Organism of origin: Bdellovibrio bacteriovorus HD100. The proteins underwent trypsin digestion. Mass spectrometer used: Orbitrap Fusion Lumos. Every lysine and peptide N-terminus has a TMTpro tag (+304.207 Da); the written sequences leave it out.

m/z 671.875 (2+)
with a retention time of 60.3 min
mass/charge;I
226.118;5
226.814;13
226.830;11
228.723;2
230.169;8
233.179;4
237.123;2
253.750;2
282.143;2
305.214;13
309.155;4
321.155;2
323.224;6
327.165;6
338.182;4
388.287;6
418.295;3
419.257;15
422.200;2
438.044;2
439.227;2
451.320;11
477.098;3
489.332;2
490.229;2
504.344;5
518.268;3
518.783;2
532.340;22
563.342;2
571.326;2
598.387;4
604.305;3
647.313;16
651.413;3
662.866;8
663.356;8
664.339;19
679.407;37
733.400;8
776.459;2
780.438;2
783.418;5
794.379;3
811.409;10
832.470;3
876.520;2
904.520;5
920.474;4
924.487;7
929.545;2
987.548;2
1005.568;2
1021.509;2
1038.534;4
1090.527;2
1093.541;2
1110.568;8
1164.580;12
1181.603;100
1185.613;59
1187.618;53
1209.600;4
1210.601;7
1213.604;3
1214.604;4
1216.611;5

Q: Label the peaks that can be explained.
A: 338.182 is y2 +YR, 439.227 is y3 +T, 664.339 is y5 +PQ, 811.409 is y6 +F, 924.487 is y7 +I, 419.257 is b1 +N, 532.340 is b2 +I, 679.407 is b3 +F, 776.459 is b4 +P, 904.520 is b5 +Q, 1005.568 is b6 +T, 321.155 is y2-NH3, 422.200 is y3-NH3, 647.313 is y5-NH3, 794.379 is y6-NH3, 987.548 is b6-H2O, 504.344 is a2, 651.413 is a3, 876.520 is a5, 662.866 is precursor-H2O++, 663.356 is precursor-NH3++, 309.155 is PQT-H2O internal, 327.165 is PQT internal, 490.229 is PQTY internal, 305.214 is intact tag

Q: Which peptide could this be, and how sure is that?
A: NIFPQTYR - 0.99

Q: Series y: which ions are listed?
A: y2, y3, y5, y6 and y7.

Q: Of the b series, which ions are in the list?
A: b1, b2, b3, b4, b5 and b6.

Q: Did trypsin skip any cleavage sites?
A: None.